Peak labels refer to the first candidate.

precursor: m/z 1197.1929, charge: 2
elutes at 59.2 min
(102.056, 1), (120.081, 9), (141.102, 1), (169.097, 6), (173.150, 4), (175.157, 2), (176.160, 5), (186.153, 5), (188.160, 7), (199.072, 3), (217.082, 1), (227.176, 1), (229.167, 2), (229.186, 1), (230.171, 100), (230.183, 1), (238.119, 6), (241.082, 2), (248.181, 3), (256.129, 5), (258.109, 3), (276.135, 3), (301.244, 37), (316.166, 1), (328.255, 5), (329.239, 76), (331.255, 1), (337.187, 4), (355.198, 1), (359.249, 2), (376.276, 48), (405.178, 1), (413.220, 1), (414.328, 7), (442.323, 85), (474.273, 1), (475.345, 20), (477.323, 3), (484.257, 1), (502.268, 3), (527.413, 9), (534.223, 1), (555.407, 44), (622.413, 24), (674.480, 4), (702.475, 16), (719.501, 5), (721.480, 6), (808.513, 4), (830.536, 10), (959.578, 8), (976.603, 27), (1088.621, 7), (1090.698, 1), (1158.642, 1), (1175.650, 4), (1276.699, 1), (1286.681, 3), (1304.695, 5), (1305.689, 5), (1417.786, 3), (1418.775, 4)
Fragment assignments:
- y1, 376.276
- y2, 475.345
- y3, 622.413
- y4, 721.480
- y5, 808.513
- y7, 976.603
- b1, 329.239
- b2, 442.323
- b3, 555.407
- b4, 702.475
- b5, 830.536
- b6, 959.578
- b7, 1088.621
- b8, 1175.650
- b9, 1304.695
- b10, 1417.786
- y1-NH3, 359.249
- b9-H2O, 1286.681
- a1, 301.244
- a2, 414.328
- a3, 527.413
- a4, 674.480
- a9, 1276.699
- int. PA-CO, 141.102
- int. PA, 169.097
- int. ES-H2O, 199.072
- int. ES, 217.082
- int. LI, 227.176
- int. PAS-H2O, 238.119
- int. PAS, 256.129
- int. QE, 258.109
- int. FQ, 276.135
- int. PASV, 355.198
- int. FQE, 405.178
- int. PASVF, 502.268
- int. FQEE, 534.223
- imm E, 102.056
- imm F, 120.081
- intact tag, 230.171
- b9 13C, 1305.689
Matches: {"[TMT6plex]-VLIFQEESEIPASVFVK[TMT6plex]": "99%"}
PTMs: a TMT 6/10/11-plex tag on the N-terminus and a TMT 6/10/11-plex tag on K17 | Share of listed intensity explained: 91% | Bonds covered: 15 of 16 | Organism: Mus musculus | Measured neutral mass: 2392.371 Da | Residues whose order the peaks leave open: P11-A12

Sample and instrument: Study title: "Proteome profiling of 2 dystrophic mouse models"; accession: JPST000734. Derived from Mus musculus. Sample conditions: strain: C57BL/6 background; material: tibialis anterior muscle; health: mixed: healthy and Duchenne muscular dystrophy models; time: 80 weeks of age; multiplexed genotypes: wild type, mdx, mdx52 (3 mice each); fraction: IEF fraction 39. Proteolytic enzyme: trypsin. Acquired on Q Exactive with HCD.